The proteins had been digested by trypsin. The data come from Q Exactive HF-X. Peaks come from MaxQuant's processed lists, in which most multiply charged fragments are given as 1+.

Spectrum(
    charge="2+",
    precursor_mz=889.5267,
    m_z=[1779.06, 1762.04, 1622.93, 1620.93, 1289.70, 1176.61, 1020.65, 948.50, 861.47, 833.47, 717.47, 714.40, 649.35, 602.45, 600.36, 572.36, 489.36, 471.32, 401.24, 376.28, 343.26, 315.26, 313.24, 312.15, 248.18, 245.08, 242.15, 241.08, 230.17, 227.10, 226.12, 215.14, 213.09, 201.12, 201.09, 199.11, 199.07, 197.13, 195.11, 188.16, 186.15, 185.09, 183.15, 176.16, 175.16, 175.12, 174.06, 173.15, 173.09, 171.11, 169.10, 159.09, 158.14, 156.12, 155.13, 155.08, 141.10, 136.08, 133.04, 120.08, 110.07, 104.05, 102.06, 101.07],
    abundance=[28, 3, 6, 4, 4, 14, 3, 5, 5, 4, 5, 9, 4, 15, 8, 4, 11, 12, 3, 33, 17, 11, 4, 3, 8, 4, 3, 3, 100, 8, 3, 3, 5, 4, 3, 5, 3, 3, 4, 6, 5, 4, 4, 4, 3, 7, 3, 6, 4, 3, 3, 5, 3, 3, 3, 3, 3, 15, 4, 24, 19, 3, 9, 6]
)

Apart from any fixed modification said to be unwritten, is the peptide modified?
Yes. What should be reported: a TMT 6/10/11-plex tag on the N-terminus and a TMT 6/10/11-plex tag on K11.

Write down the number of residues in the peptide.
It contains 11 residues.

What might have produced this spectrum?
(tmt)-LQENFSLDLLK(tmt)
ID confidence: 99%

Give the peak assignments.
- y1 +K(tmt), 376.28
- y2 +L, 489.36
- y3 +L, 602.45
- y4 +D, 717.47
- b1 +(tmt)-L, 343.26
- b2 +Q, 471.32
- b3 +E, 600.36
- b4 +N, 714.40
- b5 +F, 861.47
- b6 +S, 948.50
- b8 +LD, 1176.61
- b9 +L, 1289.70
- a1, 315.26
- a3, 572.36
- a5, 833.47
- Q immonium, 101.07
- E immonium, 102.06
- F immonium, 120.08
- cleaved tag, 230.17